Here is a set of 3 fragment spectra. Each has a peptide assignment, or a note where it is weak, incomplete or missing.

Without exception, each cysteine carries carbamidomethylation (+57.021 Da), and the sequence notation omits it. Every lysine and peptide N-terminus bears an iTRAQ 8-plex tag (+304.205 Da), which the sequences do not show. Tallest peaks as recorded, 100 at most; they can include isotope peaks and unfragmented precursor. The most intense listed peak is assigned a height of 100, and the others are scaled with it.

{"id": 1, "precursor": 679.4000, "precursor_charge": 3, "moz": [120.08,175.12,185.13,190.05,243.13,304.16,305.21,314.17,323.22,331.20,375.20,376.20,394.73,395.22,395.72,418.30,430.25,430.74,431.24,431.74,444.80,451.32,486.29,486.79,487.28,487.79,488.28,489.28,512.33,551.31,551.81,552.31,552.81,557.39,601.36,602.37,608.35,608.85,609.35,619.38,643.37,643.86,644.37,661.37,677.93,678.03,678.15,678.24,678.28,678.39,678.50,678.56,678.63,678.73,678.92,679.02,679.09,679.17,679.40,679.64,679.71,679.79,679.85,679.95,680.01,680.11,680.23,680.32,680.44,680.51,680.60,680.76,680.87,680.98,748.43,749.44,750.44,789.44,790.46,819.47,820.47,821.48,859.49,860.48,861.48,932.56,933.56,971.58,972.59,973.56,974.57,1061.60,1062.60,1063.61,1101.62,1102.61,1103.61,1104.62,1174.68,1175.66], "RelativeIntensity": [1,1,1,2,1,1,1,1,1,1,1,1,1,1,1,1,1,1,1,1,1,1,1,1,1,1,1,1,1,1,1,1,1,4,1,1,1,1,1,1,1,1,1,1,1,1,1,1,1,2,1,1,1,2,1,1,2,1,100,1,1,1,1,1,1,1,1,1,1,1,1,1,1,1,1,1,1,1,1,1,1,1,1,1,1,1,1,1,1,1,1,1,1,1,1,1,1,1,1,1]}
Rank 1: LN[Deamidated]GAQALELAFLIAER isolated at M+2 (confidence 90%)
Elemental formula: C85[13C]7H152N23[15N]O27
Theoretical neutral mass: 2033.1464 Da
Intensity explained: 9%
Source protein: Phospho-2-dehydro-3-deoxyheptonate aldolase (AroA, B7FRJ9)
Explained peaks:
175.12  y1
304.16  y2
305.21  intact tag
314.17  int. ALE
375.20  y3
376.20  y3 isotope
418.30  b1
488.28  y4
489.28  y4 isotope
601.36  y5
602.37  y5 isotope
643.37  b4-H2O
748.43  y6
749.44  y6 isotope
789.44  b5
819.47  y7
820.47  y7 isotope
821.48  y7 2nd isotope
860.48  b6
861.48  b6 isotope
932.56  y8
933.56  y8 isotope
973.56  b7
974.57  b7 isotope
1061.60  y9
1062.60  y9 isotope
1063.61  y9 2nd isotope
1102.61  b8
1103.61  b8 isotope
1104.62  b8 2nd isotope
1174.68  y10

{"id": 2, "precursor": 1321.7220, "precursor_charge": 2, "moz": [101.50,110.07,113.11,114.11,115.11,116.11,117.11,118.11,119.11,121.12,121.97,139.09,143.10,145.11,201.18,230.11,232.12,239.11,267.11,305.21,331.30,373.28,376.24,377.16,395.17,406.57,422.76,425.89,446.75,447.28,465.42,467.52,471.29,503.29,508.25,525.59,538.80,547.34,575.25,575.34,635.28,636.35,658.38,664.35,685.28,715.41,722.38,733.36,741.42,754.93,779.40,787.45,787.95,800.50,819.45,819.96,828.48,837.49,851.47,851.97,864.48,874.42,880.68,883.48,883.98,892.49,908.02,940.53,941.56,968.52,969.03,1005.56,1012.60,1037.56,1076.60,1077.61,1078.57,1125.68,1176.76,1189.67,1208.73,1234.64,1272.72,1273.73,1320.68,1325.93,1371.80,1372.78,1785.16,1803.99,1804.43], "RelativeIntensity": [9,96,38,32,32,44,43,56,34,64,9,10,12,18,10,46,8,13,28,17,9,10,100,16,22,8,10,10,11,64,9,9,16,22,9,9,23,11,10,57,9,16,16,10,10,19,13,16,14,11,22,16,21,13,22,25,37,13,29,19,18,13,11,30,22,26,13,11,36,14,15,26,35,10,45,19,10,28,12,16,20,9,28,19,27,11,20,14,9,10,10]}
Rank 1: AAQM[Oxidation]GILALMVHEQLGVSLLPQ[Deamidated] isolated at M+2 (confidence 35%)
Explained peaks:
110.07  imm. H
113.11  reporter
114.11  reporter
115.11  reporter
116.11  reporter
117.11  reporter
118.11  reporter
119.11  reporter
121.12  reporter
305.21  intact tag
376.24  b1
395.17  int. HEQ
447.28  b2
471.29  y4
508.25  int. HEQL
547.34  a3
575.34  b3
658.38  b4-CH4SO
722.38  b4
779.40  b5
828.48  b6-CH4SO
864.48  a6
892.49  b6
941.56  b7-CH4SO
1005.56  b7
1012.60  b8-CH4SO
1076.60  b8
1125.68  b9-CH4SO
1189.67  b9

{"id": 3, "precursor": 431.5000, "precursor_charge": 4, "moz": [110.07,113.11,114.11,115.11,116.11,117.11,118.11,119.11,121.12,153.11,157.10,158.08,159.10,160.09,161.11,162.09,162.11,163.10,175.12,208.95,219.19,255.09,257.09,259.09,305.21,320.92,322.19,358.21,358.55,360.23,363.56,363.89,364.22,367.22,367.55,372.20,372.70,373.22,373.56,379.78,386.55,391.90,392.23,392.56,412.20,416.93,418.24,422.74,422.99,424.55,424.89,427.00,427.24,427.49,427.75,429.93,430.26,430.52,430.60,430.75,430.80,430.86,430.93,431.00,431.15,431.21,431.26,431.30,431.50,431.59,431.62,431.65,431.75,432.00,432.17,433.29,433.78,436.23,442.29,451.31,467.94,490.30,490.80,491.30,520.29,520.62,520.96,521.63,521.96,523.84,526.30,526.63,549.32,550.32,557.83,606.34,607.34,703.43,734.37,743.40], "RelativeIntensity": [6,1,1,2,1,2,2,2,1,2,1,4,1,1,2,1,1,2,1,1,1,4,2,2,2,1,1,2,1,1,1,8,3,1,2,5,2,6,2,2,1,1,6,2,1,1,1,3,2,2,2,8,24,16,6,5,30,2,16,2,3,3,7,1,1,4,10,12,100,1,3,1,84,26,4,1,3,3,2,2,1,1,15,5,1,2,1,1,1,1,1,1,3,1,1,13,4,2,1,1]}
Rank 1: Q[Deamidated]KNHGINFR (confidence 50%); else QKN[Deamidated]HGINFR (confidence 45%)
Source protein: Ribulose bisphosphate carboxylase large chain (rbcL, Q9TK52)
Explained peaks, assuming the first:
110.07  imm. H
113.11  reporter
114.11  reporter
115.11  reporter
116.11  reporter
117.11  reporter
118.11  reporter
119.11  reporter
121.12  reporter
175.12  y1
305.21  intact tag
322.19  y2
372.20  y6^2
372.70  y6^2 isotope
373.22  b4^3
373.56  b4^3 isotope
392.23  b5^3
392.56  b5^3 isotope
427.00  prec-H2O^4
427.24  prec-NH3^4
427.49  prec-NH3^4 isotope
427.75  prec-NH3^4 2nd isotope
431.50  prec^4
433.78  b2^2
436.23  y3
467.94  b7^3
490.80  b3^2
491.30  b3^2 isotope
549.32  y4
550.32  y4 isotope
606.34  y5
607.34  y5 isotope
743.40  y6

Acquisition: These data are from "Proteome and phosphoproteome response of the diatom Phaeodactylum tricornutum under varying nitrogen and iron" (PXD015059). Species: Phaeodactylum tricornutum. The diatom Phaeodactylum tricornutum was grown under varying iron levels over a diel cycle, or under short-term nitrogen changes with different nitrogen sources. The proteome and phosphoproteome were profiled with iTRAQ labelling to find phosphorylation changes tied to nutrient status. Digestion of the proteins employed trypsin. MS instrument: LTQ Orbitrap Velos.